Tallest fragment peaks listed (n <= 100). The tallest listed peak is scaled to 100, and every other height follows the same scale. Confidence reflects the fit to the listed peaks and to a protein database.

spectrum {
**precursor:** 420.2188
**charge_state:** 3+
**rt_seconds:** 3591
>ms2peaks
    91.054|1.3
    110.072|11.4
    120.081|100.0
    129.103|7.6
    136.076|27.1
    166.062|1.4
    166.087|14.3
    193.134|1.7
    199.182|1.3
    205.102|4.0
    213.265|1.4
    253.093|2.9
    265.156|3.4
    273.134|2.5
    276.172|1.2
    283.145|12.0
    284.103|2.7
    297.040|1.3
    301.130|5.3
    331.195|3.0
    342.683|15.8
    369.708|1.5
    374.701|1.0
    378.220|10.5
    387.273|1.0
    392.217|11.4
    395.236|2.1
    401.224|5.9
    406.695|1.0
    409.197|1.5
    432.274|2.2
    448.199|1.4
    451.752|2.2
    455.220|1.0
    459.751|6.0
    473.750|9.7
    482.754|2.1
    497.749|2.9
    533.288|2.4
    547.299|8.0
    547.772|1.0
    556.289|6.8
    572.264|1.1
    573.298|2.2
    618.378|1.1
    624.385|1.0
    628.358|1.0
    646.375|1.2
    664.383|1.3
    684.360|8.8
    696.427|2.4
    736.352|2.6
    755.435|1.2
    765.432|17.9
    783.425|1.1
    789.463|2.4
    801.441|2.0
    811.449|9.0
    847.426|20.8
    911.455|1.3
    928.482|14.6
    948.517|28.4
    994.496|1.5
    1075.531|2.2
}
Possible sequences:
1) FYHDRFKVF (confident, 99%)
Modified residues: none
Theoretical neutral mass: 1257.6295 Da
Precursor mass error: +4.0 ppm
Bonds covered: 6 of 8
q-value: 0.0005
Protein's organism: Homo sapiens
Assignments: 110.072 is immonium H; 120.081 is immonium F; 136.076 is immonium Y; 166.087 is y1+; 253.093 is internal HD; 265.156 is y2+; 273.134 is internal YH-CO; 276.172 is internal FK; 283.145 is a2+; 301.130 is internal YH; 409.197 is internal HDR; 432.274 is internal RFK; 448.199 is b3+; 497.749 is b7++; 547.299 is internal DRFK; 547.772 is y8-NH3++; 556.289 is y8++; 696.427 is y5+; 811.449 is y6+; 948.517 is y7+; 994.496 is b7+

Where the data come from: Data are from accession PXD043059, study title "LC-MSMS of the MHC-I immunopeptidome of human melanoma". This sample is of Homo sapiens origin. Recorded for this sample: extract: MHC class I immunoprecipitated peptides. The spectra come from peptides that were not subjected to protease digestion. Spectra were acquired on orbitrap.